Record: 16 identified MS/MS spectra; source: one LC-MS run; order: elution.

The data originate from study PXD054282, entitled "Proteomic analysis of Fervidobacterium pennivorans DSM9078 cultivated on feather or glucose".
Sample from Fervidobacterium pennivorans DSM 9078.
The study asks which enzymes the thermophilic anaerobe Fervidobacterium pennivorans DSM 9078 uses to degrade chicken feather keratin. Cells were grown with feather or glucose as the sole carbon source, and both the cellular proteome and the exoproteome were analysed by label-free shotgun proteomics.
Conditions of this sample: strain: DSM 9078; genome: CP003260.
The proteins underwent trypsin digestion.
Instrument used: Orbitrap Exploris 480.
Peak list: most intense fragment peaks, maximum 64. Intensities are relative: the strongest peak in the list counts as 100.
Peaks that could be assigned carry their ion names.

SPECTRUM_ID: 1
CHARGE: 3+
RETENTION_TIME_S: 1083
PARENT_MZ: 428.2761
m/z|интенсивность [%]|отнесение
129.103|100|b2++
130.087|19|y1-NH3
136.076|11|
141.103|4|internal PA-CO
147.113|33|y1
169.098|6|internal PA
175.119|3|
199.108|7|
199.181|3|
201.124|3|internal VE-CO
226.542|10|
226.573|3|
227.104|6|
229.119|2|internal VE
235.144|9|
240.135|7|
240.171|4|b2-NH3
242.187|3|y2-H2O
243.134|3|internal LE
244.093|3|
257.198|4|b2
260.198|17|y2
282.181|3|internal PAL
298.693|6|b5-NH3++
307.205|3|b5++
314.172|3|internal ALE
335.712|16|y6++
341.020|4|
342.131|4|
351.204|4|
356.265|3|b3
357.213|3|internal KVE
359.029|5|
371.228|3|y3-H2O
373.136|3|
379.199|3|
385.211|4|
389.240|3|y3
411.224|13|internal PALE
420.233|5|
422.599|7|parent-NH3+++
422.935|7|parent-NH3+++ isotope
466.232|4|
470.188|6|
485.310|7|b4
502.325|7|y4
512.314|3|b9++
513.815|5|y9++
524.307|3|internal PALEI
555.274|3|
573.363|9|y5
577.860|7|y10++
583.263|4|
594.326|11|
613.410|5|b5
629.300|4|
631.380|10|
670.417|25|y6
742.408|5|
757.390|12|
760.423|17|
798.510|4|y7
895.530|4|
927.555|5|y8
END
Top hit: KKVEKPALEIK (confidence 99%)
Calculated monoisotopic mass: 1281.8020 Da; Order not shown by the fragments: none

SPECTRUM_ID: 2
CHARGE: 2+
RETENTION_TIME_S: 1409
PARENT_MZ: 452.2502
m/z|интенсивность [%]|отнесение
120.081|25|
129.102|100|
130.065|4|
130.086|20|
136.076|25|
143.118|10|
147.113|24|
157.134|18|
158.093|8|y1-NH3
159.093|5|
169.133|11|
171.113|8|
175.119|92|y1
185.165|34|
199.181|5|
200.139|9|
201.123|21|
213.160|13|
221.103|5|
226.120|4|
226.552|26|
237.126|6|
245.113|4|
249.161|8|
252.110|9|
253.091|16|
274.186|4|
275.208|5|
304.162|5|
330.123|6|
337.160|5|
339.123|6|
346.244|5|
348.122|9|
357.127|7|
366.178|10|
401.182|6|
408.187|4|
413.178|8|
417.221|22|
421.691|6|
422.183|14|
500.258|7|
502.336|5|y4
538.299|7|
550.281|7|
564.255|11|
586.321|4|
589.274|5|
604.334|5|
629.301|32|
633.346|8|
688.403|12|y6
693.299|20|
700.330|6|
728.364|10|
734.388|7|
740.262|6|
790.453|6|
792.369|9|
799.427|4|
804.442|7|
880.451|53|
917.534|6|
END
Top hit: NTGEIITR (confidence 85%); or none of these (confidence 15%)
Calculated monoisotopic mass: 902.4821 Da; Order not shown by the fragments: N1-T2, G3-E4, I5-T7
Looks chimeric with: ALDHLTVEEAKK, 3+, precursor 451.92. Ions: 147.113 [y1], 275.208 [y2], 346.244 [y3], 604.334 [y5], 804.442 [y7], 917.534 [y8]

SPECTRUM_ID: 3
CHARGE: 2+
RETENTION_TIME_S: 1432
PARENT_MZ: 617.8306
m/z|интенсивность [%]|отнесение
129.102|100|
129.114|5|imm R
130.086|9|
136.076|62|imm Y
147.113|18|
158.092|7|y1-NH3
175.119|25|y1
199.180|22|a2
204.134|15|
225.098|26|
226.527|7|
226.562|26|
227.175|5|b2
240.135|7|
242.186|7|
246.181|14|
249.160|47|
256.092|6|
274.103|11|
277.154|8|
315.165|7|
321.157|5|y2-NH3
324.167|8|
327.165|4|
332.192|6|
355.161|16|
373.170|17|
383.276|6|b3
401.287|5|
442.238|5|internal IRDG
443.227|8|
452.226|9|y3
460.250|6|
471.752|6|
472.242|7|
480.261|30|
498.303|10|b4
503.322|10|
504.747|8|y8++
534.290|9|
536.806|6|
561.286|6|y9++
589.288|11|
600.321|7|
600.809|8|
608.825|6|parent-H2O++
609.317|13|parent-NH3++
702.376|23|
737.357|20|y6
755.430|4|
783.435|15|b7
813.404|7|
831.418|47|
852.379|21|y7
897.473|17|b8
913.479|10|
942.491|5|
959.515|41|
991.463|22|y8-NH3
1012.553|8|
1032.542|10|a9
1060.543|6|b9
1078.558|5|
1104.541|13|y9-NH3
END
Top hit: IIRDGVENYR (confidence 99%)
Calculated monoisotopic mass: 1233.6466 Da; Order not shown by the fragments: G5-E7

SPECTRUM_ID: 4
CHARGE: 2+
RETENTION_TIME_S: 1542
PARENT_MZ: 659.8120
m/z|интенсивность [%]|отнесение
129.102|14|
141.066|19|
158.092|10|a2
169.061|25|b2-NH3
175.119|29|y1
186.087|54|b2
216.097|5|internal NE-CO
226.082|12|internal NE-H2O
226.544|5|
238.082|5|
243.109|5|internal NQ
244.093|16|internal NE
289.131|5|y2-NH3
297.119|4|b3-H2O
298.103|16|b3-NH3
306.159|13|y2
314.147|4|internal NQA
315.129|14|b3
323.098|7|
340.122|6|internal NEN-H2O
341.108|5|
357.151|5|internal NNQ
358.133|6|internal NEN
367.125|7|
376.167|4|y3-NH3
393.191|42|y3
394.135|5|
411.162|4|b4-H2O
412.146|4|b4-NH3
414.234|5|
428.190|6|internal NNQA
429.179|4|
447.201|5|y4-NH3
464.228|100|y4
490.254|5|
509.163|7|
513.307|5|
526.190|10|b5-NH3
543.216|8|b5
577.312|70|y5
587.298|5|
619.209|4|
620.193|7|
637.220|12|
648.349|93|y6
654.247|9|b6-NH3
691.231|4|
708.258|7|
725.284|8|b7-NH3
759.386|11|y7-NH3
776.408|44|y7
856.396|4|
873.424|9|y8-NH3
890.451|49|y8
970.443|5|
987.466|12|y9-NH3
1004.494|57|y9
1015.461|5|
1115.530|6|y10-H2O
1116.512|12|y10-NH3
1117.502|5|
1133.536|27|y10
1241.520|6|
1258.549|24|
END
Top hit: ANENNQAIASMR (confidence 99%)
Calculated monoisotopic mass: 1317.6095 Da; Order not shown by the fragments: A1-N2

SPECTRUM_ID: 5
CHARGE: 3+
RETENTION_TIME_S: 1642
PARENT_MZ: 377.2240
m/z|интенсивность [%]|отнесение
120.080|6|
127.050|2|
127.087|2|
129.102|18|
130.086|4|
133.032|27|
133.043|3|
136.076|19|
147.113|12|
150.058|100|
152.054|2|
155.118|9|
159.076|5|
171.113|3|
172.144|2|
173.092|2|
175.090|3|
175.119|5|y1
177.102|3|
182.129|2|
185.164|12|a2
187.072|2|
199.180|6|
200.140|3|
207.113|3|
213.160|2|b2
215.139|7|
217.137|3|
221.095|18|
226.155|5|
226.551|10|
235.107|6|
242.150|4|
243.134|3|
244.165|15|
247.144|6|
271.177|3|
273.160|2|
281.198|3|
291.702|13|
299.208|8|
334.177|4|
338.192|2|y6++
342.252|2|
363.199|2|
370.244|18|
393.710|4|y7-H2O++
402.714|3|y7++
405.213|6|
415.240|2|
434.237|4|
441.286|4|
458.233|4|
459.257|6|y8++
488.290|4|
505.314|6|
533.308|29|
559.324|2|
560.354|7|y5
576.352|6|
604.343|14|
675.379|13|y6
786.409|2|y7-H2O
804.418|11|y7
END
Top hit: VLLEDGTVKR (confidence 90%)
Calculated monoisotopic mass: 1128.6503 Da; Order not shown by the fragments: V1-L2, G6-K9

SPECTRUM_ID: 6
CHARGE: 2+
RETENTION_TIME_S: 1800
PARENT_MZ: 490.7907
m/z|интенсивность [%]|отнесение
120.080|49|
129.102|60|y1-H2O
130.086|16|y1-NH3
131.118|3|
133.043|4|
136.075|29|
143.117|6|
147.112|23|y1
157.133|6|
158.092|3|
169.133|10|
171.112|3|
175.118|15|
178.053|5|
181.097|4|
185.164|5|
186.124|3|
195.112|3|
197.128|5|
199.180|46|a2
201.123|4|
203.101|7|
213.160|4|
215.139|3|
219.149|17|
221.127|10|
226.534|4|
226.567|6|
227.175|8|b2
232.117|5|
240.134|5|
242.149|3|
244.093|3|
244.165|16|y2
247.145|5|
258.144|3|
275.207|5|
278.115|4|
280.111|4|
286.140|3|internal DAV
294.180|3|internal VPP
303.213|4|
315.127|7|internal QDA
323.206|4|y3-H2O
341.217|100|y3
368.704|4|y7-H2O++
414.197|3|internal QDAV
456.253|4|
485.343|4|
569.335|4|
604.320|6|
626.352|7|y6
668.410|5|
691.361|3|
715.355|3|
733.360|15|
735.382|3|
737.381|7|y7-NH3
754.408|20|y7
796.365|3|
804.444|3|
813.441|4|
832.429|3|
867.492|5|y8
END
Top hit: IIQDAVPPK (confidence 99%)
Calculated monoisotopic mass: 979.5702 Da; Order not shown by the fragments: D4-V6

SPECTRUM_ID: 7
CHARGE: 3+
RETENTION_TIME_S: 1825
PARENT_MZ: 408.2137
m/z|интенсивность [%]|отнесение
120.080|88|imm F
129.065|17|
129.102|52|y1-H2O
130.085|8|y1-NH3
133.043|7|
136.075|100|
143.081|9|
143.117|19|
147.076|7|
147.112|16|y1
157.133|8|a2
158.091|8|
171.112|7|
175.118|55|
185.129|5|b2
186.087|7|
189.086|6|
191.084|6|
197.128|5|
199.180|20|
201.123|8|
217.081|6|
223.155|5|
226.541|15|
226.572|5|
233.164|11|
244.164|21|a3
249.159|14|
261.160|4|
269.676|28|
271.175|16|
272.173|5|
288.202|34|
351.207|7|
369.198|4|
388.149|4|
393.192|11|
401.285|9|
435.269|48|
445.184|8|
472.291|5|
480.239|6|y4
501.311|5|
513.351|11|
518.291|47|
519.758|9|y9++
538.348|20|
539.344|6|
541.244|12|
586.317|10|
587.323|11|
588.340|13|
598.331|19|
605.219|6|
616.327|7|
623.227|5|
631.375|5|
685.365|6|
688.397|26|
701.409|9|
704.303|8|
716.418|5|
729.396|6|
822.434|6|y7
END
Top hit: LASEDVKAFDK (confidence 90%)
Calculated monoisotopic mass: 1221.6241 Da; Order not shown by the fragments: L1-A2, S3-E4, D5-K7, A8-D10

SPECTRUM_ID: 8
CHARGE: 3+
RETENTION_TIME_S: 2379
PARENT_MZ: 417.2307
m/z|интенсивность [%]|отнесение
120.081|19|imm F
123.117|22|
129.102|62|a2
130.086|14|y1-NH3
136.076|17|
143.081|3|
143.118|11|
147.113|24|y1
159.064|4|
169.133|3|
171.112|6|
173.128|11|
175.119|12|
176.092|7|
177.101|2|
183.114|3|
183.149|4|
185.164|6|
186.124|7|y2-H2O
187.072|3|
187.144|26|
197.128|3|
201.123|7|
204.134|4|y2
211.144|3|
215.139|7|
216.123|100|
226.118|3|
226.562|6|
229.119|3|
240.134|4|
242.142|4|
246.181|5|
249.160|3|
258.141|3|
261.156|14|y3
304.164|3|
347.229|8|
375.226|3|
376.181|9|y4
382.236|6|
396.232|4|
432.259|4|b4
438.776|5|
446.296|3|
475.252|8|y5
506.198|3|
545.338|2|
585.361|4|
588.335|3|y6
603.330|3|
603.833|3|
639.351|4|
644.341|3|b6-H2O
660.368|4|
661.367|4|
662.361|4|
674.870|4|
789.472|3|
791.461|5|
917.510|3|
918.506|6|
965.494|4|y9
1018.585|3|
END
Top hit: VGKFETLVDGGK (confidence 99%)
Calculated monoisotopic mass: 1248.6714 Da; Order not shown by the fragments: V1-K3, E5-T6

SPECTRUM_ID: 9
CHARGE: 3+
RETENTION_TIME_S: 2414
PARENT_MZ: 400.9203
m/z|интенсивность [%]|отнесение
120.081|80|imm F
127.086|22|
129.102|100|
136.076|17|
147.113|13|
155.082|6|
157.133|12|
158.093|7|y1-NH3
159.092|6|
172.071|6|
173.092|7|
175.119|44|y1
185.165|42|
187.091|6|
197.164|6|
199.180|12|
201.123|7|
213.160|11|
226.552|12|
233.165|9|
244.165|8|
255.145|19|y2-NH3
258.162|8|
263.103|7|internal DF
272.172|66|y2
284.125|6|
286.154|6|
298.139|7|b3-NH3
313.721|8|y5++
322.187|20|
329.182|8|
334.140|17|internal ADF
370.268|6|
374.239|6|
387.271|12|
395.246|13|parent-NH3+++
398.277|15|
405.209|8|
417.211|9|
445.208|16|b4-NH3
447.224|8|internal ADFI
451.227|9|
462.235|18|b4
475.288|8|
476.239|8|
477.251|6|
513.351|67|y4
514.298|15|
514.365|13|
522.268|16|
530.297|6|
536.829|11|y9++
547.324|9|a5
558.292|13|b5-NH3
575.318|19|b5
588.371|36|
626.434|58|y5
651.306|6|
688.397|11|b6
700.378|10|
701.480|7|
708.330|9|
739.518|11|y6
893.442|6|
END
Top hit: KADFILLKPR (confidence 99%)
Calculated monoisotopic mass: 1199.7390 Da; Order not shown by the fragments: A2-F4, L7-K8
Looks chimeric with: KLGVPGEAEFR, 3+, precursor 401.56. Ions: 322.187 [y2], 398.277 [b4], 451.227 [y3], 522.268 [y4], 651.306 [y5], 708.330 [y6]

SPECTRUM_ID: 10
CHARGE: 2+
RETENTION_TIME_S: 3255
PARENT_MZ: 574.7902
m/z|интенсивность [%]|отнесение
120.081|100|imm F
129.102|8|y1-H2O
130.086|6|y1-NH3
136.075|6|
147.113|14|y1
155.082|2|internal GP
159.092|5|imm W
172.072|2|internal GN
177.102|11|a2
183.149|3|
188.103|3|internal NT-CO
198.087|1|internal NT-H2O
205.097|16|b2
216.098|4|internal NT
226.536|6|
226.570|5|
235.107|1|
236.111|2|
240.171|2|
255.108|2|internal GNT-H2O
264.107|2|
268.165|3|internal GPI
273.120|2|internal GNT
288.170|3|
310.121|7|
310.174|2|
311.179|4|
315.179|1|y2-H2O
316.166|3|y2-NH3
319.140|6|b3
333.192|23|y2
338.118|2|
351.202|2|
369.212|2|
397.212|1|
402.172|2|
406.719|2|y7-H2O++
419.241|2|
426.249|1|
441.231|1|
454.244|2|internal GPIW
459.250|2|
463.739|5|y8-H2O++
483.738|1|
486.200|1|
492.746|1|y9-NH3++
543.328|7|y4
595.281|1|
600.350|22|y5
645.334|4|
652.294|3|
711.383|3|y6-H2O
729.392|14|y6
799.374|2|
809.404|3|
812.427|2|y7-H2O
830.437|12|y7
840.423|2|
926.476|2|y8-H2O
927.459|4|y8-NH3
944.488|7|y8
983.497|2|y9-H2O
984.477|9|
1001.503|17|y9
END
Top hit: FGNTEGPIWK (confidence 99%)
Calculated monoisotopic mass: 1147.5662 Da; Order not shown by the fragments: P7-I8

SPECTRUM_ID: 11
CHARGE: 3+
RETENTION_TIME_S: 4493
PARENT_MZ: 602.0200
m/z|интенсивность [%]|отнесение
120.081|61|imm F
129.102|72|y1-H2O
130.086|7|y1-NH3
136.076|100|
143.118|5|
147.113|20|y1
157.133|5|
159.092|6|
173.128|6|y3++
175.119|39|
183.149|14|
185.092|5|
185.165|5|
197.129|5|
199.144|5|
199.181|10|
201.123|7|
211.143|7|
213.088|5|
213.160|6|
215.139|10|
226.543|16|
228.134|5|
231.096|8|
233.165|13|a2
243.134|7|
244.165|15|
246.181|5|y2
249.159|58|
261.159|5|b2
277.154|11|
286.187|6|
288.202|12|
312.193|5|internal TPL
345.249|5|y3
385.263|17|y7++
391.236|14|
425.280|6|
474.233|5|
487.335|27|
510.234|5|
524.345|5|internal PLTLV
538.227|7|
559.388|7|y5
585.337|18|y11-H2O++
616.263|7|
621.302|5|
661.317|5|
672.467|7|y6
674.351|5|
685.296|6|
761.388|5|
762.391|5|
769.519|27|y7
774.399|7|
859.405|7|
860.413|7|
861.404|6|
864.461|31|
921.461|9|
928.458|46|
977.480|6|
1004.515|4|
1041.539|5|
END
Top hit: LFKEVTESTPLTLVVK (confidence 90%)
Calculated monoisotopic mass: 1803.0394 Da; Order not shown by the fragments: L1-F2, K3-T9, T12-L13

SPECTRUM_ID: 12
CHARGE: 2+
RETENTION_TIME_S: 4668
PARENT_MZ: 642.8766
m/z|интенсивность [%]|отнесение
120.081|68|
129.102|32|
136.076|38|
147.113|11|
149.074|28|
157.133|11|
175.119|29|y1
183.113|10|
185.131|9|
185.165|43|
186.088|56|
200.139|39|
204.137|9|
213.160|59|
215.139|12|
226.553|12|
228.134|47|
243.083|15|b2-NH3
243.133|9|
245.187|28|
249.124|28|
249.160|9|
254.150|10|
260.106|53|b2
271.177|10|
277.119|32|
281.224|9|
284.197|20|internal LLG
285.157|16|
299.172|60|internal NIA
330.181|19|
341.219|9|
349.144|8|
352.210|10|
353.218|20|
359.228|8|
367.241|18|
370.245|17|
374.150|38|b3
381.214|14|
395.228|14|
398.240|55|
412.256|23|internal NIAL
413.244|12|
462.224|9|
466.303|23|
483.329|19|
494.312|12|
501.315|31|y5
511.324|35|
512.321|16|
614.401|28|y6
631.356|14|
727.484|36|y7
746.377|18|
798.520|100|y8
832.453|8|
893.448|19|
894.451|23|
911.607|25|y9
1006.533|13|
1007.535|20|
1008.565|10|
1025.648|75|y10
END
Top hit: MQNIALLGVVAR (confidence 99%)
Calculated monoisotopic mass: 1283.7384 Da; Order not shown by the fragments: M1-Q2, G8-A11

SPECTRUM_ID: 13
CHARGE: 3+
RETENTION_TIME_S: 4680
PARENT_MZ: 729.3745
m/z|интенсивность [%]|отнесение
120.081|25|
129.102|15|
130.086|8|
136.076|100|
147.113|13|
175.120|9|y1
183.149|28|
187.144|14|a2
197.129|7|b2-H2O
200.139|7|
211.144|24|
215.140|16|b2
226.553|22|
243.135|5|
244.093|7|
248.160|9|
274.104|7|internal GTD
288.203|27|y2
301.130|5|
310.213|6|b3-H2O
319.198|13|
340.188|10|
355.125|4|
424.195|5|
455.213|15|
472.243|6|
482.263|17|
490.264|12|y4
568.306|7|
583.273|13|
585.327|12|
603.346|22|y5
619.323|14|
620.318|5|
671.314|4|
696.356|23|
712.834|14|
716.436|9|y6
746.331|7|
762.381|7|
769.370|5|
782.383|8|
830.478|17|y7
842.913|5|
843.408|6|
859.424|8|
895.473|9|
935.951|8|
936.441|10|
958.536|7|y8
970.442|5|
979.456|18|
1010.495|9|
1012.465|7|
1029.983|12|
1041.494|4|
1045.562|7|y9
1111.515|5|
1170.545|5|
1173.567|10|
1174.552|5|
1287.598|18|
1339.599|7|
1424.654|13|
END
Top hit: ITIGTDGPASNNSQNLLSDLR (confidence 90%)
Calculated monoisotopic mass: 2185.0975 Da; Order not shown by the fragments: I1-T2, I3-N12, S18-D19

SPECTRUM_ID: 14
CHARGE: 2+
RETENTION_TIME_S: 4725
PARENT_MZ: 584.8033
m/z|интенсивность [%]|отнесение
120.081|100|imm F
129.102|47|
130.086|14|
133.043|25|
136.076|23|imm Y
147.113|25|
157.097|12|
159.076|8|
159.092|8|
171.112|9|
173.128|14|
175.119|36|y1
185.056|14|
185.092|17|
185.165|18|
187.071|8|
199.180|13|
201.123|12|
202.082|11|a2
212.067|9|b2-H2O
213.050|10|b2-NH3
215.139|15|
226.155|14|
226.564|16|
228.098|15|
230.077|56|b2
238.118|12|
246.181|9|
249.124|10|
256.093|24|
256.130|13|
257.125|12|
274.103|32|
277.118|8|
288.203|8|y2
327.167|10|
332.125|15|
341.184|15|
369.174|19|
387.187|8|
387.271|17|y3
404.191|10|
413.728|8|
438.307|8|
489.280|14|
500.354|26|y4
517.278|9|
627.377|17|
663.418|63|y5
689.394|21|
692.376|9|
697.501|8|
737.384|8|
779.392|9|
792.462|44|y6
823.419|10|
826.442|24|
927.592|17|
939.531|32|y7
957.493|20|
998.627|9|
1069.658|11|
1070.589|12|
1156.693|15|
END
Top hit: DNFEYIVLR (confidence 99%)
Calculated monoisotopic mass: 1167.5924 Da; Order not shown by the fragments: D1-N2
Looks chimeric with: DGTLIPSAATEIPKLVK, 3+, precursor 585.01. Ions: 147.113 [y1], 246.181 [y2], 274.103 [b3], 387.187 [b4], 697.501 [y6], 927.592 [y8], 998.627 [y9], 1069.658 [y10], 1156.693 [y11]

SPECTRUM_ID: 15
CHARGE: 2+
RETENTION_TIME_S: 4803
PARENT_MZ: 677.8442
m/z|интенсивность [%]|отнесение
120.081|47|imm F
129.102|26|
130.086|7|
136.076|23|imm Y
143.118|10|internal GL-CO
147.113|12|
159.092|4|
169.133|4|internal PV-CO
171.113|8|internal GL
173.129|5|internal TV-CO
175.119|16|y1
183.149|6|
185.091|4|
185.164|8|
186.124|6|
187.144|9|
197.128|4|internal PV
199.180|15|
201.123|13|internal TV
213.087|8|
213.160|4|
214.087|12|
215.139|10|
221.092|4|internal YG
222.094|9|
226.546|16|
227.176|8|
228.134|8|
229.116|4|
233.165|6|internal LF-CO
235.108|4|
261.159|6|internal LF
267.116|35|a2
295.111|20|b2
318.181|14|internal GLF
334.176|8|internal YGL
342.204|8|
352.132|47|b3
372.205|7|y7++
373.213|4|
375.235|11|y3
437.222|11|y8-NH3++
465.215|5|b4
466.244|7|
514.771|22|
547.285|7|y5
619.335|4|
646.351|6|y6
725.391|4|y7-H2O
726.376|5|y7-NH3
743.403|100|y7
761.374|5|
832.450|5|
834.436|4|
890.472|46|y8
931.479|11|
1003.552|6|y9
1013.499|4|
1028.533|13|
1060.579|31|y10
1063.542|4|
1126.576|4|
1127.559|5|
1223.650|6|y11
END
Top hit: MYGLFPVGDTVR (confidence 99%)
Calculated monoisotopic mass: 1353.6751 Da; Order not shown by the fragments: G8-D9, T10-V11

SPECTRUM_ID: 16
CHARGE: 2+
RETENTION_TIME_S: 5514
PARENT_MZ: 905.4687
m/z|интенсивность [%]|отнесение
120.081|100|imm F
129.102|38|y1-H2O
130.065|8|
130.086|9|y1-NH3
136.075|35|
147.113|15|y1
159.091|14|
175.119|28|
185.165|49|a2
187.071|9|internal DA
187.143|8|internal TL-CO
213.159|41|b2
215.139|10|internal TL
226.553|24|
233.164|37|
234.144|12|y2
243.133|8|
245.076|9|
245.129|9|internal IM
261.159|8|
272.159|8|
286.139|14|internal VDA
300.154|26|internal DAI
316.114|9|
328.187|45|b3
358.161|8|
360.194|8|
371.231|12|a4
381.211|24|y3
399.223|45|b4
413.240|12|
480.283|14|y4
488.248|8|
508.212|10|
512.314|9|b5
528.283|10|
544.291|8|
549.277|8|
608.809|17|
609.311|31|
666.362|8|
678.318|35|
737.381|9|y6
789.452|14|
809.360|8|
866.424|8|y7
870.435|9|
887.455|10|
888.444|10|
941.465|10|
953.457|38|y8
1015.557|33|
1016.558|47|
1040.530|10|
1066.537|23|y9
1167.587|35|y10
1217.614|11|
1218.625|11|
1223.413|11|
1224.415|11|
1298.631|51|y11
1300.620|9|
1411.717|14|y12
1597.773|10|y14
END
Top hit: LVDAIMTLSEQEVFSK (confidence 99%)
Calculated monoisotopic mass: 1808.9230 Da; Order not shown by the fragments: L1-V2, Q11-E12